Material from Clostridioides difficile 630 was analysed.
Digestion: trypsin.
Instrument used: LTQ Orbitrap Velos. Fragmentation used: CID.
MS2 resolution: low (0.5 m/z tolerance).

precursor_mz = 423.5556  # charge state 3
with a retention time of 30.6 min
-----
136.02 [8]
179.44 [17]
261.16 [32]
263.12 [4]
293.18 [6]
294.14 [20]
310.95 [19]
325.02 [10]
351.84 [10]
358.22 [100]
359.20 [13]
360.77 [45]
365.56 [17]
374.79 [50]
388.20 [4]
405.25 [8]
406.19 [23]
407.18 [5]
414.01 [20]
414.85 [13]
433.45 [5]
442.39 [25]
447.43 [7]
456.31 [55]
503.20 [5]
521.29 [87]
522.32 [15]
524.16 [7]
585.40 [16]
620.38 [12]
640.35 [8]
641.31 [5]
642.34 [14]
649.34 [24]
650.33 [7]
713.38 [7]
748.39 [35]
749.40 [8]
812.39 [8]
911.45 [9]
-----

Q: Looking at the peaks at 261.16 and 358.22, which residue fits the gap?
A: Subtraction gives 97.06, which matches the residue mass of proline (P) (97.05).

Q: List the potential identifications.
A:
1. VKEEYVYPGGK (confidence 99%)

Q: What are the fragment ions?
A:
136.02 imm(Y)
179.44 b3(2+) or y4(2+)
261.16 y3
310.95 y6(2+)
325.02 b5(2+)
358.22 y4
359.20 y4 iso1
374.79 b6(2+)
447.43 b7-H2O(2+)
456.31 b7(2+)
521.29 y5 or y9(2+)
585.40 y10(2+)
620.38 y6
649.34 b5
650.33 b5 iso1
748.39 b6
749.40 b6 iso1
911.45 b7

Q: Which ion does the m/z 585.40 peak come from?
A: m/z 585.40, ion y10(2+), the last 10 residues (KEEYVYPGGK), charge 2+.

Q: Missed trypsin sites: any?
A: 1 missed: after K2.

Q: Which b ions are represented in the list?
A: b5, b6 and b7.

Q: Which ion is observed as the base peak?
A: The peak at m/z 358.22 comes from y4, that is, the last 4 residues (PGGK), charge 1+.